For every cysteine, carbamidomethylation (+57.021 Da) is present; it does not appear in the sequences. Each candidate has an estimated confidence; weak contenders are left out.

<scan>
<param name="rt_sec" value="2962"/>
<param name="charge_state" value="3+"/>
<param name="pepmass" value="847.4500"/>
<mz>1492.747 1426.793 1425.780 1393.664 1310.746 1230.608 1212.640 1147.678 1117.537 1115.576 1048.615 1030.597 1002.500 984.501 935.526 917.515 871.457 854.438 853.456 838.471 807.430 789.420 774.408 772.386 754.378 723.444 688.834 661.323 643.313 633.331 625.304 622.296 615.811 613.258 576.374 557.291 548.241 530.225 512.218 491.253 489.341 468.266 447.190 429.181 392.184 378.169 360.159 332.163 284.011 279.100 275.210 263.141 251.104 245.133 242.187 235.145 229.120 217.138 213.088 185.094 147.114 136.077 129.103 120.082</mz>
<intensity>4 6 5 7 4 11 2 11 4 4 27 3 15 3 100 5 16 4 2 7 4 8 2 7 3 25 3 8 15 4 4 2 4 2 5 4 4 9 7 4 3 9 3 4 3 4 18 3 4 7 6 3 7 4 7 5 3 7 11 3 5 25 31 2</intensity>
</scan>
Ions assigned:
147.11,y1 +K
275.21,y2 +K
489.34,y4 +TI
576.37,y5 +S
723.44,y6 +F
838.47,y7 +D
935.53,y8 +P
468.27,y8++
1048.62,y9 +L
1147.68,y10 +V
1310.75,y11 +Y
1425.78,y12 +D
242.19,b2 +LK
557.29,b5 +GEE
772.39,b7 +NT
871.46,b8 +V
1002.50,b9 +M
1115.58,b10 +I
1230.61,b11 +D
615.81,b11++
1393.66,b12 +Y
1492.75,b13 +V
129.10,y1-H2O
917.52,y8-H2O
1030.60,y9-H2O
754.38,b7-H2O
853.46,b8-H2O
854.44,b8-NH3
984.50,b9-H2O
688.83,b12-NH3++
185.09,internal PD-CO
213.09,internal PD
217.14,internal MI-CO
229.12,internal ID
235.15,internal YV-CO
245.13,internal MI
251.10,internal DY-CO
263.14,internal YV
279.10,internal DY
332.16,internal TVM
360.16,internal MID
378.17,internal DYV
392.18,internal IDY
447.19,internal PDFS
491.25,internal IDYV
548.24,internal PDFST
661.32,internal PDFSTI
120.08,immonium F
136.08,immonium Y
1426.79,y12 iso1
Leading candidate: LKGEENTVMIDYVLPDFSTIKK
Confidence: fairly high
Molecular formula: C115H186N26O36S | Monoisotopic mass: 2539.3244 Da | Mass error: +1.5 ppm | Intensity explained: 87% | Source protein: Actin-related protein 6 (ACTR6, Q9GZN1) | Location: 225-246 | Protein's organism: Homo sapiens | Precursor neutral mass: 2539.328 Da | Order not shown by the fragments: L1-K2, G3-E5, N6-T7, T19-I20

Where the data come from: Source organism: Homo sapiens. Proteins were proteolysed with trypsin. Fragmentation technique: HCD.